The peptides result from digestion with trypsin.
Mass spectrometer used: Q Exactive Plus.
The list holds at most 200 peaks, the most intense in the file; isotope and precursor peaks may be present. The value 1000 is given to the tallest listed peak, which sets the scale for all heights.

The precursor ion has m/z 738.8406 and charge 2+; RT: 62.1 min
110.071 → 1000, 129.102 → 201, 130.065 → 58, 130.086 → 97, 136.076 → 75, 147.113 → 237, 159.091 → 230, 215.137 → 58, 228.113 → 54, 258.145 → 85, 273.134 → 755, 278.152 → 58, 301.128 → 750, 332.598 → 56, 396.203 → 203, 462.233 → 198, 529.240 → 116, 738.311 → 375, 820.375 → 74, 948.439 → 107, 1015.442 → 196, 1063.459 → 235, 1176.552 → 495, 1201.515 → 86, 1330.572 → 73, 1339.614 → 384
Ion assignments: 110.071 -> H immonium, 129.102 -> y1-18, 130.086 -> y1-17, 136.076 -> Y immonium, 147.113 -> y1, 159.091 -> W immonium, 258.145 -> y2-18, 273.134 -> a2, 301.128 -> b2, 396.203 -> b3-18, 462.233 -> y3, 529.240 -> b4, 820.375 -> y6, 948.439 -> y7, 1015.442 -> b8, 1063.459 -> y8, 1176.552 -> y9, 1201.515 -> b9, 1330.572 -> b10, 1339.614 -> y10
Putative peptide: HYLDQTEQWEK
Match confidence: very high
Next best: none
Modifications: none | Molecular formula: C66H93N17O22 | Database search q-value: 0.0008 | Specificity: one end was not made by the enzyme